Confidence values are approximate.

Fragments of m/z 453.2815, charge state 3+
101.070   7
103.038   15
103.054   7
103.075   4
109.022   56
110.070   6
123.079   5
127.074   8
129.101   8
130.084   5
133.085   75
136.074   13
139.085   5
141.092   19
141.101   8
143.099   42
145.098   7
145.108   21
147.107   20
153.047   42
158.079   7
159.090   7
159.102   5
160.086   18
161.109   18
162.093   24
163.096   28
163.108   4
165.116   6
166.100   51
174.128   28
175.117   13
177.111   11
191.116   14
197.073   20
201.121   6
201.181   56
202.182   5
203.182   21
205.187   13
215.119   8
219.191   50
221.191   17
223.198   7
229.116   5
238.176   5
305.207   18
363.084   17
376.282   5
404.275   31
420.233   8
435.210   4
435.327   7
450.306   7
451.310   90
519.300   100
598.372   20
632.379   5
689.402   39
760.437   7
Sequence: [+304.2054]-VDLGAFK[+304.2054] (confidence 98%)
Mods: an iTRAQ 8-plex tag on the N-terminus and an iTRAQ 8-plex tag on K7; Formula: C49[13C]14H104N14[15N]2O16; Monoisotopic mass: 1356.8227 Da; Precursor error: +0.0 ppm; Share of listed intensity explained: 27%; Bonds covered: 6 of 6; Protein match: Large ribosomal subunit protein eL6 (RpL6, Q9V9W3); Position in protein: 171-177
Fragment annotation: {"305.207": "intact tag", "376.282": "a1+", "404.275": "b1+", "451.310": "y1+", "519.300": "b2+", "598.372": "y2+", "632.379": "b3+", "689.402": "b4+", "760.437": "b5+"}

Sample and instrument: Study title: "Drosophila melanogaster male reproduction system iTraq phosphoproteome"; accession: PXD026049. Taxon: Drosophila melanogaster. Recorded for this sample: material: male reproductive system (testis, accessory gland, ejaculatory duct, ejaculatory bulb); extract: TiO2 phosphopeptide enrichment; mixed conditions: Wolbachia wMel-infected and uninfected males, 3 replicates each. The proteins had been digested by trypsin. Mass spectrometer: Q Exactive HF. Fragmentation method: HCD.